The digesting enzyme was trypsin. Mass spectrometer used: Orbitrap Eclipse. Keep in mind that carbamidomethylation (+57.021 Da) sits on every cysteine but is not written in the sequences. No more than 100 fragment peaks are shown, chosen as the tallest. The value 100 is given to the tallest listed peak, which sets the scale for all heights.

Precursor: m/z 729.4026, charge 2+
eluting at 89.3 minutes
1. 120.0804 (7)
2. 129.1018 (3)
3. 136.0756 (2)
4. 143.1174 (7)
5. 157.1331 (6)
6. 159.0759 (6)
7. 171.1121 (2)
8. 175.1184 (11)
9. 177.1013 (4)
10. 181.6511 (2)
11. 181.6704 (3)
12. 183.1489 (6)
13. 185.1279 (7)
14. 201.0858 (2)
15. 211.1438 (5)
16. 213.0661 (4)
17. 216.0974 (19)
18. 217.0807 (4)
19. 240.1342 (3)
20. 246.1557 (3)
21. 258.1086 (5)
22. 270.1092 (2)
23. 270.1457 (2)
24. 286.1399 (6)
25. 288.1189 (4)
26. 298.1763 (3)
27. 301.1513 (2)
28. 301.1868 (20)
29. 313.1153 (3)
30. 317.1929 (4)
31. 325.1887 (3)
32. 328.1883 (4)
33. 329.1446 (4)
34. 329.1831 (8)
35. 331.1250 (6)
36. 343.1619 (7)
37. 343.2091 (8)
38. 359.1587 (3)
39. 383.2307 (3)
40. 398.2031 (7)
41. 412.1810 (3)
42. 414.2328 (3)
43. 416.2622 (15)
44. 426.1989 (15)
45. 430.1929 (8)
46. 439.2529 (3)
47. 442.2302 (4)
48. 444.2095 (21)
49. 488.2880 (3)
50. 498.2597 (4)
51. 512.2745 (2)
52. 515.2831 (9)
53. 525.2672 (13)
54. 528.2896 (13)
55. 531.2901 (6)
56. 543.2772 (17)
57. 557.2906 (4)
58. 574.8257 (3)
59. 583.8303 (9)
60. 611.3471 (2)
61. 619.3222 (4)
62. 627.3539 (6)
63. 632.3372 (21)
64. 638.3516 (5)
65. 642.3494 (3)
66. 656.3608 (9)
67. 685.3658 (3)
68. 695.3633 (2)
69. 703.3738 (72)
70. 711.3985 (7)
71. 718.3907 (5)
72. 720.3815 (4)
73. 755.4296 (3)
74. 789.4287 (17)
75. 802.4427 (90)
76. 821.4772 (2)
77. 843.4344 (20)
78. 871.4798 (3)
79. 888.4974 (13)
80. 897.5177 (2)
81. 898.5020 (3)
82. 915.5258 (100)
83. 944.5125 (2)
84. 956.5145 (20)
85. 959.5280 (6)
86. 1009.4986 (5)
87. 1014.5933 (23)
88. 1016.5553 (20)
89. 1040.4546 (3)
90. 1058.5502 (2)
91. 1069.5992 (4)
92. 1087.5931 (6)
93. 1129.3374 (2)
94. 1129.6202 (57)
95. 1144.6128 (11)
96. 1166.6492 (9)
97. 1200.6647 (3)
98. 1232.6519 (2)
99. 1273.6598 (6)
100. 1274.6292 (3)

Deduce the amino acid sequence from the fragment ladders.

With a charge of 2+, the precursor at m/z 729.4026 amounts to 1456.791 Da as a neutral molecule.

The y ladder begins at 19.018 (water plus a proton) and is read from the C-terminus:
y1 175.1184: +156.1006 = R
y2 246.1557: +71.0373 = A
y3 317.1929: +71.0372 = A
y4 416.2622: +99.0693 = V
y5 531.2901: +115.0279 = D
y6 632.3372: +101.0471 = T
y7 703.3738: +71.0366 = A
y8 802.4427: +99.0689 = V
y9 915.5258: +113.0831 = L/I
y10 1014.5933: +99.0675 = V
y11 1129.6202: +115.0269 = D
Last y ion to whole peptide (MH+): 328.18 = an unassigned stretch

For the b series, read from the N-terminus and start from a proton (1.007):
b2 159.0759: +158.0686 = a mass that would fit A + S, or G + T
b3 216.0974: +57.0215 = G
b4 329.1831: +113.0857 = L/I
b5 444.2095: +115.0264 = D
b6 543.2772: +99.0677 = V
b7 656.3608: +113.0836 = L/I
b8 755.4296: +99.0688 = V

Putting the steps together: <158.0686>GLDVLVATDVAAR. This is not a full sequence. Any L could be I.

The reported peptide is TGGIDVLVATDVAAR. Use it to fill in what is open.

158.0686 Da is TG, whose residues add up to 158.069.
Calculated mass 1456.789 Da; observed 1456.791 Da.

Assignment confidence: 99%
Identified fragments:
int(GI-28) 143.1174
b2 159.0759
int(GI) 171.1121
y1 175.1184
b3 216.0974
int(TD) 217.0807
y2 246.1557
int(ATD-18) 270.1092
int(GID) 286.1399
int(ATD) 288.1189
a4 301.1868
y3 317.1929
int(IDV) 328.1883
b4 329.1831
int(GGID) 343.1619
y4 416.2622
b5-18 426.1989
b5 444.2095
a6 515.2831
b6-18 525.2672
y5 531.2901
b6 543.2772
y6 632.3372
b7-18 638.3516
b7 656.3608
y7-18 685.3658
y7 703.3738
b8 755.4296
y8 802.4427
y9-18 897.5177
y9-17 898.5020
y9 915.5258
y10 1014.5933
y11 1129.6202
Probably mixed in: IAEGAGAVAVMALER (2+, m/z 729.39): b2 185.1279, b5 442.2302, y5 619.3222, y6 718.3907, y7 789.4287, y8 888.4974, y9 959.5280, y10 1016.5553, y11 1087.5931, y12 1144.6128, y13 1273.6598